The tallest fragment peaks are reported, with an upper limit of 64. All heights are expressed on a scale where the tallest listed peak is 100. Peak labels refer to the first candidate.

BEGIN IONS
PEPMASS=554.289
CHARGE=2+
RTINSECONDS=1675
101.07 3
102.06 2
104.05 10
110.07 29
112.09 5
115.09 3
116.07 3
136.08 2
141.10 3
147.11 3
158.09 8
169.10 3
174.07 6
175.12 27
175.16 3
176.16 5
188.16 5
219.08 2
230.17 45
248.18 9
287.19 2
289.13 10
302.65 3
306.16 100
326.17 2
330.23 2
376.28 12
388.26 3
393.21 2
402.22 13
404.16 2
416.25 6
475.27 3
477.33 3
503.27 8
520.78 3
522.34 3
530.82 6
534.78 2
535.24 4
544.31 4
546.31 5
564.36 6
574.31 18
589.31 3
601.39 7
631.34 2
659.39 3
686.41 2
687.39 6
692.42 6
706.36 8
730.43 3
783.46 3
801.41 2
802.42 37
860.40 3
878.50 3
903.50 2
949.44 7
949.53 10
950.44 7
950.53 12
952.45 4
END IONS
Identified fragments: y1 = 175.12; y2 = 306.16; y6 = 706.36; b1 = 287.19; b2 = 402.22; b3 = 503.27; b4 = 574.31; b5 = 687.39; b6 = 802.42; y1-NH3 = 158.09; y2-NH3 = 289.13; y3-NH3 = 404.16; a3 = 475.27; a4 = 546.31; a5 = 659.39; immonium M = 104.05; immonium R-NH3 = 112.09; tag ion = 230.17
Peptide: [TMT6plex]-GDTALDMR
Certainty: 0.99
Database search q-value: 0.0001
From protein: DNA repair protein RAD50 (RAD50, Q92878)
Residues: 1191-1198
Organism: Homo sapiens
Stretches of unproven order: none

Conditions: organism=Homo sapiens. The sample: strain: A549; material: cells; time: 3 days after transfection; medium: DMEM with 10% fetal calf serum; mixed conditions: siControl and siKMT9alpha knock-down, 4 replicates each. The digestion used trypsin. Spectra were acquired by HCD fragmentation; the instrument was Q Exactive.